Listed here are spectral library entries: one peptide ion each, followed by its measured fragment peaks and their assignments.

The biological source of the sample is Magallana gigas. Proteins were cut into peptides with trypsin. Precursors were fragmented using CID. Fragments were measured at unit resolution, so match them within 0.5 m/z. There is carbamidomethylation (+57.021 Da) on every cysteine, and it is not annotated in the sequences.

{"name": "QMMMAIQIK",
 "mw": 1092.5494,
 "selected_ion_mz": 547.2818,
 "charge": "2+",
 "MZ": [249.19, 260.19, 277.27, 374.17, 388.31, 409.82, 411.31, 417.91, 429.16, 441.28, 494.09, 498.93, 500.48, 501.35, 502.33, 504.12, 505.13, 506.18, 512.37, 520.34, 522.45, 524.64, 528.48, 529.47, 530.33, 535.28, 536.48, 538.36, 539.35, 540.33, 572.31, 573.38, 576.18, 577.12, 595.50, 596.62, 609.44, 625.60, 626.59, 629.05, 629.86, 647.55, 648.40, 649.99, 650.88, 657.93, 672.28, 673.40, 679.27, 680.01, 683.70, 689.26, 690.14, 696.48, 703.39, 704.57, 711.48, 712.34, 728.90, 818.47, 834.42, 835.43, 839.38, 930.46],
 "RelativeIntensity": [156, 156, 149, 378, 613, 409, 136, 345, 486, 191, 151, 138, 106, 583, 199, 1349, 513, 128, 125, 158, 146, 381, 162, 274, 135, 201, 181, 9999, 275, 112, 1227, 357, 590, 139, 135, 108, 109, 155, 147, 151, 2922, 108, 235, 327, 216, 413, 214, 131, 361, 115, 140, 407, 154, 424, 280, 130, 168, 234, 213, 448, 499, 139, 209, 153],
 "label": ["", "", "", "b3-NH3", "y3", "", "", "", "", "", "", "", "", "y4", "y4 M+1", "b4-H2O", "", "", "", "", "", "", "", "", "", "", "", "p-H2O^2", "", "", "y5", "y5 M+1", "b5-NH3", "b5-NH3 M+1", "", "", "", "", "", "", "", "", "", "", "", "", "", "", "", "", "", "b6-NH3", "b6-NH3 M+1", "", "y6", "y6 M+1", "", "", "", "", "", "", "", ""]}
Confidence: confident, 99%

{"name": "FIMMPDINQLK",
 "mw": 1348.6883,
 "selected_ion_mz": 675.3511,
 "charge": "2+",
 "MZ": [233.20, 261.23, 262.29, 263.11, 299.25, 347.35, 348.34, 391.23, 392.31, 393.35, 410.22, 414.45, 430.29, 447.26, 448.33, 479.76, 495.26, 496.37, 502.30, 523.22, 524.25, 545.37, 569.05, 601.61, 615.43, 640.17, 644.32, 648.99, 652.88, 654.33, 657.56, 658.52, 663.08, 664.17, 666.17, 667.04, 707.49, 730.55, 760.58, 762.34, 763.12, 767.41, 775.60, 777.49, 789.04, 820.57, 826.63, 827.50, 828.49, 829.31, 848.41, 849.38, 874.60, 876.66, 890.53, 891.53, 904.57, 912.05, 958.49, 959.47, 1089.56, 1090.53, 1137.57, 1204.75],
 "RelativeIntensity": [998, 1296, 137, 162, 143, 710, 120, 152, 2531, 462, 240, 685, 120, 774, 124, 294, 739, 163, 256, 1737, 444, 1152, 182, 188, 202, 267, 120, 585, 118, 180, 449, 232, 145, 154, 760, 415, 164, 122, 157, 272, 159, 143, 164, 150, 174, 125, 135, 9999, 3481, 295, 161, 151, 141, 125, 124, 132, 124, 365, 1741, 776, 3164, 1236, 122, 134],
 "label": ["a2", "b2", "", "", "", "", "", "", "b3", "b3 M+1", "", "y7^2", "", "", "", "y8^2", "a4", "", "y4", "b4", "b4 M+1", "y9^2", "", "", "y5", "", "", "", "", "", "", "", "", "", "", "", "", "", "", "", "", "", "", "", "", "", "", "y7", "y7 M+1", "", "", "", "", "", "", "", "", "", "y8", "y8 M+1", "y9", "b9", "", ""]}
Confidence: confident, 99%

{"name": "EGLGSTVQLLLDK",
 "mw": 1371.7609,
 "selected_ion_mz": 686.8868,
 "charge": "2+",
 "MZ": [262.26, 339.30, 375.39, 468.32, 469.34, 485.36, 486.35, 487.32, 488.39, 520.37, 591.44, 592.43, 593.64, 600.75, 601.54, 608.38, 611.38, 626.41, 651.47, 652.41, 659.91, 660.70, 665.50, 666.44, 667.51, 668.71, 669.42, 670.39, 674.15, 675.00, 676.12, 677.16, 678.07, 704.50, 705.50, 706.52, 729.50, 732.16, 756.88, 757.62, 780.59, 805.76, 817.57, 818.57, 819.59, 820.57, 828.61, 850.37, 851.39, 856.30, 857.30, 867.51, 882.69, 891.76, 892.64, 898.77, 917.61, 929.60, 934.84, 935.69, 980.60, 998.50, 1016.62, 1073.64],
 "RelativeIntensity": [1138, 975, 1966, 1173, 2309, 3584, 9999, 1404, 1852, 1016, 1522, 1737, 1247, 1794, 3003, 1808, 972, 1105, 2627, 998, 3535, 1351, 1689, 1368, 1315, 5663, 6201, 1488, 1526, 1993, 1302, 3942, 2737, 956, 2431, 1262, 2658, 1106, 971, 1181, 1496, 2230, 1315, 2306, 1334, 918, 1976, 1244, 1636, 2585, 1031, 1842, 2544, 3122, 1134, 2053, 1093, 2424, 1119, 1229, 2998, 1035, 1296, 2311],
 "label": ["y2", "b4-H2O", "y3", "", "", "", "", "", "y4", "", "", "", "", "", "y5", "", "", "b7-H2O", "", "", "", "", "", "", "", "", "", "", "", "", "", "", "", "", "", "", "y6", "", "", "", "", "", "", "", "", "", "y7", "", "", "", "", "b9-H2O", "", "", "", "", "", "y8", "", "", "b10-H2O", "", "y9", "y10"]}
Confidence: confident, 99%